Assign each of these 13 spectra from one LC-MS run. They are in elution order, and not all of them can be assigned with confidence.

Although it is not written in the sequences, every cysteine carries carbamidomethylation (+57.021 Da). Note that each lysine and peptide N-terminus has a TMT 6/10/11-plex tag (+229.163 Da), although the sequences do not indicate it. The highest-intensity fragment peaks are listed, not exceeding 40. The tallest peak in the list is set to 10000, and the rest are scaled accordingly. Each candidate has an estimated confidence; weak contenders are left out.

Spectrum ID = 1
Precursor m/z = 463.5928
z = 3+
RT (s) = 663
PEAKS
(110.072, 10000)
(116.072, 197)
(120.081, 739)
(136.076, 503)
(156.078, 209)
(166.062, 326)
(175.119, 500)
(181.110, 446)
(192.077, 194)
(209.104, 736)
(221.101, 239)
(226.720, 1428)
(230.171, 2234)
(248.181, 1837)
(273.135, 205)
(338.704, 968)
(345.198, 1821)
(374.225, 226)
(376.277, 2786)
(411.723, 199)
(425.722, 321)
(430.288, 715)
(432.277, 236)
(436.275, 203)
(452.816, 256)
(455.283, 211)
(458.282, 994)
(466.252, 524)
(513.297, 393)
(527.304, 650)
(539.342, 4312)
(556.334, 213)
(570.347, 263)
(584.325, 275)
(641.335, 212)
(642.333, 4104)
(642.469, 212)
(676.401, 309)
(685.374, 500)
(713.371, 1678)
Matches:
1) DIS(-18.01)DAHYK (prob. 65%)
2) DISD(-18.01)AHYK (prob. 20%)
Peak assignments under the best match: 110.072 immonium H | 136.076 immonium Y | 181.110 int(AH-CO) | 209.104 int(AH) | 230.171 intact tag | 338.704 y_3^2 | 345.198 b_1 | 374.225 y_4^2 | 376.277 y_1 | 425.722 b_6^2 | 430.288 a_2 | 458.282 b_2 | 466.252 y_6^2 | 527.304 b_3 | 539.342 y_2 | 642.333 b_4 | 676.401 y_3 | 685.374 a_5 | 713.371 b_5

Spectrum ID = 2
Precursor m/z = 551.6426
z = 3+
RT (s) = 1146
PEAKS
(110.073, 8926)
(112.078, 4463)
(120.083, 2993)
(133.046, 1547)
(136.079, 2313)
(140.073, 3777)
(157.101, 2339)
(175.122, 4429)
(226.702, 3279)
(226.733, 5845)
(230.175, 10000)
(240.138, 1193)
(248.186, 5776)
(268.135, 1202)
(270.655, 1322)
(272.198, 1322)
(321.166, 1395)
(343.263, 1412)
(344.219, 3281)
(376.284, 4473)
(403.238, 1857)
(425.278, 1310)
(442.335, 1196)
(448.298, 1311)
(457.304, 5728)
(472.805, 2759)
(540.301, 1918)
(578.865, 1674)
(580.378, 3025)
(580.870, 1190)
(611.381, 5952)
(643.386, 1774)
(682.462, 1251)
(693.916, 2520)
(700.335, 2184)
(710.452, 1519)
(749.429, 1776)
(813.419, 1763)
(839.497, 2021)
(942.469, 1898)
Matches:
1) NLPGVELCHVER selected as M+1 (prob. 99%)
Peak assignments: 110.073 immonium H | 133.046 immonium C(cam) | 175.122 y_1 | 230.175 intact tag | 270.655 y_4^2 | 344.219 b_1 | 403.238 y_3 | 457.304 b_2 | 540.301 y_4 | 611.381 b_4 | 682.462 a_5 | 700.335 y_5 | 710.452 b_5 | 813.419 y_6 | 839.497 b_6 | 942.469 y_7

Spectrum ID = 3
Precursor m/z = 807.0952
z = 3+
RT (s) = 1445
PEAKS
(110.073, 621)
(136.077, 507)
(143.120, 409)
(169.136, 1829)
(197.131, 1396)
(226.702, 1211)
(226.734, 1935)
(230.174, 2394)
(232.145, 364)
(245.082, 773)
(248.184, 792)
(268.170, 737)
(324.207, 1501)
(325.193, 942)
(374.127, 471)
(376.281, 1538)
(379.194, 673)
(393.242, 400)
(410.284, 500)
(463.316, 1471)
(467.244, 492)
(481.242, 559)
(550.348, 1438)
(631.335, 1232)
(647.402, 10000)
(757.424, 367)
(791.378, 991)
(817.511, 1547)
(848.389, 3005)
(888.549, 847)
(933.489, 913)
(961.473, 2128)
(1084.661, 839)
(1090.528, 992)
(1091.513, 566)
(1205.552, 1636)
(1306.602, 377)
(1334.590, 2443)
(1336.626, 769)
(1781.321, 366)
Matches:
1) GTNECGIEDEPVAGLPSSK selected as M+1 (prob. 99%)
Peak assignments: 169.136 int(PV-CO) | 197.131 int(PV) | 230.174 intact tag | 245.082 int(ED) | 268.170 int(PVA) | 324.207 y_4^2 | 325.193 int(PVAG) | 374.127 int(EDE) | 376.281 y_1 | 463.316 y_2 | 550.348 y_3 | 631.335 b_4 | 647.402 y_4 | 791.378 b_5 | 817.511 y_6 | 848.389 b_6 | 888.549 y_7 | 933.489 a_7 | 961.473 b_7 | 1084.661 y_9 | 1090.528 b_8 | 1091.513 b_8 M+1 | 1205.552 b_9 | 1306.602 a_10 | 1334.590 b_10

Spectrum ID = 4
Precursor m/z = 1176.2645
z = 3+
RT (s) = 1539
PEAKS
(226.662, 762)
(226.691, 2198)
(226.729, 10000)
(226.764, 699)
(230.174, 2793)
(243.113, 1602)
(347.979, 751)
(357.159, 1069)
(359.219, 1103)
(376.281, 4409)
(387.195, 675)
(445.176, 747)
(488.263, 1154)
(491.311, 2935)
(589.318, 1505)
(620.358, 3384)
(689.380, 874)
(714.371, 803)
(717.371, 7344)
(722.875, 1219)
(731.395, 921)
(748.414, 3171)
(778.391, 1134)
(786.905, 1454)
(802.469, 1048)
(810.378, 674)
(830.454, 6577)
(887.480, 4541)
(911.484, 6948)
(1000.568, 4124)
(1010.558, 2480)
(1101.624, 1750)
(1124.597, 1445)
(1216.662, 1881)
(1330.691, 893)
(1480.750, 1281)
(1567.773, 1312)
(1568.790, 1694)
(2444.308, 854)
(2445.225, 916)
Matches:
1) EETQIGLTDNNQIDGVSGGNQNVYQEDK selected as M+3 (prob. 98%)
Peak assignments: 230.174 intact tag | 243.113 int(NQ) | 357.159 int(NNQ) | 359.219 b_1 | 376.281 y_1 | 387.195 int(GLTD) | 445.176 int(TDNN) | 488.263 b_2 | 491.311 y_2 | 589.318 b_3 | 620.358 y_3 | 689.380 a_4 | 717.371 b_4 | 731.395 y_4-NH3 | 748.414 y_4 | 802.469 a_5 | 830.454 b_5 | 887.480 b_6 | 911.484 y_5 | 1000.568 b_7 | 1010.558 y_6 | 1101.624 b_8 | 1124.597 y_7 | 1216.662 b_9 | 1330.691 b_10 | 1480.750 y_11 | 1567.773 y_12 | 1568.790 y_12 M+1

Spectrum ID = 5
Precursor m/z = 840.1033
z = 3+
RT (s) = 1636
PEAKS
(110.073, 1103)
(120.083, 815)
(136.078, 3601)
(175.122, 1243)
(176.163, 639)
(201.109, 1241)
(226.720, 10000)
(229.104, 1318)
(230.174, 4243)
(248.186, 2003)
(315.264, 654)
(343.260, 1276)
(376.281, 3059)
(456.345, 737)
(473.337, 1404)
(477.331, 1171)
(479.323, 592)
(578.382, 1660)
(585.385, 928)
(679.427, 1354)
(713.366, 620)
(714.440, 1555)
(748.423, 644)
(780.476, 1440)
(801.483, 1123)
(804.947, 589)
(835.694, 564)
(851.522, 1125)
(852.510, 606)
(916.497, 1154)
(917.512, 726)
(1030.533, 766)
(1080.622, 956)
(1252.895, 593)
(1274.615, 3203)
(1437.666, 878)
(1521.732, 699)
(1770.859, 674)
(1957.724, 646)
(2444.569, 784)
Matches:
1) IIEESDNEDYPMATTTTK selected as M+2 (prob. 99%)
Peak assignments: 136.078 immonium Y | 201.109 int(PM-CO) | 229.104 int(PM) | 230.174 intact tag | 315.264 a_1 | 343.260 b_1 | 376.281 y_1 | 456.345 b_2 | 477.331 y_2 | 578.382 y_3 | 585.385 b_3 | 679.427 y_4 | 714.440 b_4 | 780.476 y_5 | 801.483 b_5 | 851.522 y_6 | 916.497 b_6 | 917.512 b_6 M+1 | 1030.533 b_7 | 1274.615 b_9 | 1437.666 b_10

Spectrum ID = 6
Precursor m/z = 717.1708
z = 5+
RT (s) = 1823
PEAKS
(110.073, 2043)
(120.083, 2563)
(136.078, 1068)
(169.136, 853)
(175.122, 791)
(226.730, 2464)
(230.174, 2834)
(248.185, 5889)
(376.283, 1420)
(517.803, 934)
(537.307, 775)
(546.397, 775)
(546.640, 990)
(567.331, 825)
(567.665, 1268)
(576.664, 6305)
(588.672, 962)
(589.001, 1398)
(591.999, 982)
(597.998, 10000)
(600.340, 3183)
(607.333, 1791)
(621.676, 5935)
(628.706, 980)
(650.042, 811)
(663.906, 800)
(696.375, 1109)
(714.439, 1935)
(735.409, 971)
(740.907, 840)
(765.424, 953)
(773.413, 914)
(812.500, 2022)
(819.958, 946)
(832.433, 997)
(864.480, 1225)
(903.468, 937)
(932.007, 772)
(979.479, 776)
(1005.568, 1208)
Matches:
1) YVDQEDSSSTETPCEPVTEIVRPADGLK selected as M+1 (prob. 90%)
Peak assignments: 136.078 immonium Y | 230.174 intact tag | 376.283 y_1 | 546.397 y_3 | 607.333 b_3 | 663.906 y_10^2 | 714.439 y_11^2 | 735.409 b_4 | 812.500 y_13^2 | 979.479 b_6 | 1005.568 y_16^2

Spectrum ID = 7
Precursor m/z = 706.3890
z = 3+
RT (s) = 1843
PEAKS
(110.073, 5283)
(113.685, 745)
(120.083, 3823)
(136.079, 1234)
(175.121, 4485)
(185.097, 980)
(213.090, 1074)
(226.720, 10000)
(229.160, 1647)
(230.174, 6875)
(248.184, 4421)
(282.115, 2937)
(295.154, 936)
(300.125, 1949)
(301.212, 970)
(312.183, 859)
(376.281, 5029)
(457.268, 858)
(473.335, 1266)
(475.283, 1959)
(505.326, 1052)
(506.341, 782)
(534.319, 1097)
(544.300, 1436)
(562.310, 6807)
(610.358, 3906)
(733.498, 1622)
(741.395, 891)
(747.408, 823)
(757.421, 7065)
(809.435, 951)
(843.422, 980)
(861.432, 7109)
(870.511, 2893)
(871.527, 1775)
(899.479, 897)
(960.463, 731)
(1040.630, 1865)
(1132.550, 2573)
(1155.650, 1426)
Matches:
1) ASSSPSDVDGLIFGQIHR selected as M+2 (prob. 99%)
Peak assignments: 110.073 immonium H | 120.083 immonium F | 175.121 y_1 | 185.097 int(SP) | 230.174 intact tag | 282.115 int(PSD-H2O) | 295.154 y_2-NH3 | 300.125 int(PSD) | 301.212 b_1 | 312.183 y_2 | 457.268 b_3-H2O | 475.283 b_3 | 534.319 a_4 | 544.300 b_4-H2O | 562.310 b_4 | 610.358 y_5 | 757.421 y_6 | 843.422 b_7-H2O | 861.432 b_7 | 870.511 y_7 | 871.527 y_7 M+1 | 1040.630 y_9 | 1132.550 b_10 | 1155.650 y_10

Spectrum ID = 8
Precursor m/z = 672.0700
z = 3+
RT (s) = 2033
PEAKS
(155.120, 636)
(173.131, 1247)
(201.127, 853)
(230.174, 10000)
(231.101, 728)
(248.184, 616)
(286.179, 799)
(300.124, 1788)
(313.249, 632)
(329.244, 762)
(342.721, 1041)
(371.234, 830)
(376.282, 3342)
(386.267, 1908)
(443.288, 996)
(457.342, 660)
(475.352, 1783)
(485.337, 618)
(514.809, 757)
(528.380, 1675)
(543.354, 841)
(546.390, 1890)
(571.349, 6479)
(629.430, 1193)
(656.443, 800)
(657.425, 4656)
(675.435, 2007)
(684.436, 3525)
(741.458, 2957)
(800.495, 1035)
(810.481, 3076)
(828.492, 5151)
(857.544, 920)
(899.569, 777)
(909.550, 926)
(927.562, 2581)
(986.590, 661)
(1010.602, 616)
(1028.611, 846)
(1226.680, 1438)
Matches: no reliable match

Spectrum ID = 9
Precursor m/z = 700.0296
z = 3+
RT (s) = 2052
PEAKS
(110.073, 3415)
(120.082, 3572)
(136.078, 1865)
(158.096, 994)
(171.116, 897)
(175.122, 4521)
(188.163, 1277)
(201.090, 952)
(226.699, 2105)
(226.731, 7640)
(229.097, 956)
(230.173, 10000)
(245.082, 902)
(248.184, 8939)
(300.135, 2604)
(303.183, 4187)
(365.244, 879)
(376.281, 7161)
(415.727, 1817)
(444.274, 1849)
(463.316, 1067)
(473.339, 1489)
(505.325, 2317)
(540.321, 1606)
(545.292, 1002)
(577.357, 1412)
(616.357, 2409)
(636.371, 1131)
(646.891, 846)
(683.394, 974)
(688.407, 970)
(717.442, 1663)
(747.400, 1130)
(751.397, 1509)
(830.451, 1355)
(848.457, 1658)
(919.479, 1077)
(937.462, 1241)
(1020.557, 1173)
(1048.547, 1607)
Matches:
1) IASDMTAELGEDMEK (prob. 99%)
Peak assignments: 230.173 intact tag | 376.281 y_1 | 473.339 a_3 | 505.325 y_2 | 616.357 b_4 | 636.371 y_3 | 747.400 b_5 | 751.397 y_4 | 830.451 b_6-H2O | 848.457 b_6 | 919.479 b_7 | 937.462 y_6

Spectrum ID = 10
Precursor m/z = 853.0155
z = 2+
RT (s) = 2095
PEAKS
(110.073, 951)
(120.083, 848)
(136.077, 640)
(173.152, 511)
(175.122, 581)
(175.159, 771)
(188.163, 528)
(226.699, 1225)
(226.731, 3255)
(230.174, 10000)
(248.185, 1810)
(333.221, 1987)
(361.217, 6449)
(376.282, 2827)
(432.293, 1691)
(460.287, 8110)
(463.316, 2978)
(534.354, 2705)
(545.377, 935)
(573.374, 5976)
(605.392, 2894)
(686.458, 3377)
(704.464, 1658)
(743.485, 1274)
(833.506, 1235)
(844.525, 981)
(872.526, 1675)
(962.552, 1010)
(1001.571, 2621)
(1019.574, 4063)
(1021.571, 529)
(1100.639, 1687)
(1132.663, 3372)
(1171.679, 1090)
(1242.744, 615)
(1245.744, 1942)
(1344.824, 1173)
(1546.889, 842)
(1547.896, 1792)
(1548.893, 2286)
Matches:
1) MVILGEEVAASK (prob. 99%)
Peak assignments: 230.174 intact tag | 333.221 a_1 | 361.217 b_1 | 376.282 y_1 | 432.293 a_2 | 460.287 b_2 | 463.316 y_2 | 534.354 y_3 | 545.377 a_3 | 573.374 b_3 | 605.392 y_4 | 686.458 b_4 | 704.464 y_5 | 743.485 b_5 | 833.506 y_6 | 844.525 a_6 | 872.526 b_6 | 962.552 y_7 | 1001.571 b_7 | 1019.574 y_8 | 1100.639 b_8 | 1132.663 y_9 | 1171.679 b_9 | 1245.744 y_10 | 1344.824 y_11

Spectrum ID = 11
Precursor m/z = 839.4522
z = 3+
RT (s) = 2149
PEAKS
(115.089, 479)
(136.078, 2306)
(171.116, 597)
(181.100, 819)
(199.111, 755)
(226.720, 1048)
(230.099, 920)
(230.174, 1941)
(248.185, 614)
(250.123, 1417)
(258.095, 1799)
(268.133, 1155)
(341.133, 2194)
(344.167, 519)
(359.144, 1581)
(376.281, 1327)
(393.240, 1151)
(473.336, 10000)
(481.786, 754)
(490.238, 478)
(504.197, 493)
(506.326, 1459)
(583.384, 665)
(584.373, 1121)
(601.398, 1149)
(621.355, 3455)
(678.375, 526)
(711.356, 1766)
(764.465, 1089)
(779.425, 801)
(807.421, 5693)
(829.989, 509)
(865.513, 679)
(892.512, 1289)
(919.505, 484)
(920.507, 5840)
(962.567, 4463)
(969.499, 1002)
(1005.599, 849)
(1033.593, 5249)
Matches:
1) YIN(+0.98)GEIIPCTYPTYQPK (prob. 99%)
Peak assignments: 136.078 immonium Y | 171.116 int(PT-CO) | 181.100 int(PT-H2O) | 199.111 int(PT) | 230.099 int(PC-CO) | 230.174 intact tag | 258.095 int(PC) | 341.133 int(PCT-H2O) | 359.144 int(PCT) | 376.281 y_1 | 393.240 b_1 | 473.336 y_2 | 481.786 y_6^2 | 490.238 int(PTYQ) | 506.326 b_2 | 583.384 y_3-H2O | 584.373 y_3-NH3 | 601.398 y_3 | 621.355 b_3 | 678.375 b_4 | 764.465 y_4 | 779.425 a_5 | 807.421 b_5 | 865.513 y_5 | 892.512 a_6 | 920.507 b_6 | 962.567 y_6 | 1005.599 a_7 | 1033.593 b_7

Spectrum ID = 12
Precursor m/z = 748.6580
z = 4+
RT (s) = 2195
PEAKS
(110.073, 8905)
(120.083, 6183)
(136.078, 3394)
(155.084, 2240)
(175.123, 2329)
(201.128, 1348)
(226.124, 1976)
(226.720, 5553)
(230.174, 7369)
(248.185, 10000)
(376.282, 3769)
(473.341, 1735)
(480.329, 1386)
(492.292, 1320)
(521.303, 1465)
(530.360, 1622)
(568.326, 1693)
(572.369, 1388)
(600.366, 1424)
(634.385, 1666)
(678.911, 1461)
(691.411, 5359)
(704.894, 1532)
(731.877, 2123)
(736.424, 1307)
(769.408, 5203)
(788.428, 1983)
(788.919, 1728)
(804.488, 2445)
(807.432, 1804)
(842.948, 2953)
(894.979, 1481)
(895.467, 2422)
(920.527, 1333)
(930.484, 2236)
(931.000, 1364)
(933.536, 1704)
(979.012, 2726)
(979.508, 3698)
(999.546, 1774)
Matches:
1) QYLGLETPASDDDKGALSSVFYR selected as M+1 (prob. 99%)
Peak assignments: 120.083 immonium F | 136.078 immonium Y | 175.123 y_1 | 230.174 intact tag | 521.303 b_2 | 634.385 b_3 | 678.911 y_10^2 | 691.411 b_4 | 736.424 y_11^2 | 804.488 b_5 | 842.948 y_13-NH3^2 | 894.979 y_14^2 | 895.467 y_14^2 M+1 | 930.484 y_15^2 | 931.000 y_15^2 M+1 | 933.536 b_6 | 979.012 y_16^2 | 979.508 y_16^2 M+1 | 999.546 y_9

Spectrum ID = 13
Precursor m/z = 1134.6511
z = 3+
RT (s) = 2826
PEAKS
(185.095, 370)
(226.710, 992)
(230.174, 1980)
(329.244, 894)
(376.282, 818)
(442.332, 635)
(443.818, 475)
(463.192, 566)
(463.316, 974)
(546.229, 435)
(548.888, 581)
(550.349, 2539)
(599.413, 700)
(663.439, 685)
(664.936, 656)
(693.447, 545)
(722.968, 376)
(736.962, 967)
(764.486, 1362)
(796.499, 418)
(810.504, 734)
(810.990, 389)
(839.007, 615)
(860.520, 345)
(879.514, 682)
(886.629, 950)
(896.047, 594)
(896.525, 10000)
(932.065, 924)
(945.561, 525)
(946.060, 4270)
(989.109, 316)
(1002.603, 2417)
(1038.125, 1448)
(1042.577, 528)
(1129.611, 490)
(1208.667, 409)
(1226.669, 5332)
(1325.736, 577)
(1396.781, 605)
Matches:
1) VISKPLTMGSFGDVLAVPSYDTISSK selected as M+2 (prob. 99%)
Peak assignments: 185.095 int(PS) | 230.174 intact tag | 329.244 b_1 | 376.282 y_1 | 442.332 b_2 | 443.818 b_4^2 | 463.192 int(PSYD) | 463.316 y_2 | 548.888 b_6^2 | 550.349 y_3 | 599.413 b_7^2 | 663.439 y_4 | 664.936 b_8^2 | 693.447 b_9^2 | 736.962 b_10^2 | 764.486 y_5 | 810.504 b_11^2 | 839.007 b_12^2 | 879.514 y_6 | 886.629 b_4 | 896.525 b_13^2 | 946.060 b_14^2 | 1002.603 b_15^2 | 1038.125 b_16^2 | 1042.577 y_7 | 1129.611 y_8 | 1208.667 y_9-H2O | 1226.669 y_9 | 1325.736 y_10 | 1396.781 y_11

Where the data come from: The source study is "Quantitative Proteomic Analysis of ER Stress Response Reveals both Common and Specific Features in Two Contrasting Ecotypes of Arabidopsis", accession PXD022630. Sample: Arabidopsis thaliana. The study compares the proteome response to endoplasmic reticulum stress, induced by tunicamycin, in seedlings of two Arabidopsis ecotypes (Col and Ler) differing in stress sensitivity, with a bzip28 bzip60 double mutant in the Col background as a further control. Untreated and treated seedlings were analysed in three biological replicates using TMT isobaric labelling, so each run holds a mix of conditions. Conditions of this sample: material: whole seedlings. The proteins underwent trypsin digestion. Instrument: Q Exactive, HCD.